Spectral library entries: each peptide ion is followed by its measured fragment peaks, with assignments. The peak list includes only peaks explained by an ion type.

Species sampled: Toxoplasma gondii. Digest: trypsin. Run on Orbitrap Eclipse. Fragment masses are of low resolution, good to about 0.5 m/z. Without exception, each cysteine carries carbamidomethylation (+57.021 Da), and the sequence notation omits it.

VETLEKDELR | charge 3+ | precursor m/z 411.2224
86.06 : 7643 L/I immonium, 157.16 : 1185 y(1)-18, 175.18 : 6347 y(1), 201.17 : 8049 a(2), 229.16 : 3311 b(2)
288.21 : 4677 y(2), 417.24 : 4533 y(3), 502.32 : 3826 y(8)^2, 532.30 : 5697 y(4), 533.36 : 2291 y(4) 13C
660.45 : 6983 y(5), 661.43 : 3244 y(5) 13C, 772.43 : 1864 y(6)-17, 789.53 : 10000 y(6), 790.39 : 4017 y(6) 13C
902.60 : 2714 y(7)
Estimated probability: 0.99

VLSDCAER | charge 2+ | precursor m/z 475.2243
86.08 : 3372 L/I immonium, 175.13 : 1049 y(1), 185.19 : 5347 a(2), 213.16 : 1564 b(2), 287.26 : 271 y(2)-17
304.30 : 295 y(2), 375.36 : 351 y(3), 425.98 : 245 y(7)^2, 466.43 : 338 p-18^2, 535.25 : 2510 y(4)
536.24 : 710 y(4) 13C, 650.34 : 1213 y(5), 651.41 : 379 y(5) 13C, 720.32 : 303 y(6)-17, 737.38 : 10000 y(6)
738.38 : 3621 y(6) 13C, 747.33 : 321 a(7), 832.42 : 272 y(7)-18, 833.33 : 119 y(7)-18 13C, 850.46 : 1495 y(7)
851.45 : 964 y(7) 13C
Estimated probability: 0.99

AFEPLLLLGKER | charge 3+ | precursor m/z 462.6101
120.04 : 10000 F immonium, 175.14 : 2235 y(1), 191.15 : 9746 a(2), 219.15 : 4041 b(2), 301.84 : 1276 y(5)^2
358.33 : 1055 y(6)^2, 414.91 : 2070 y(7)^2, 432.34 : 1078 y(3), 471.24 : 1653 y(8)^2 or y(4)-18, 489.37 : 6040 y(4)
490.36 : 1168 y(4) 13C, 520.06 : 7856 y(9)^2, 584.38 : 1057 y(5)-18 or y(10)^2, 602.45 : 7788 y(5), 603.41 : 2761 y(5) 13C
715.53 : 6714 y(6), 716.45 : 2996 y(6) 13C, 828.66 : 4006 y(7), 829.62 : 1989 y(7) 13C, 941.78 : 1284 y(8)
Estimated probability: 0.99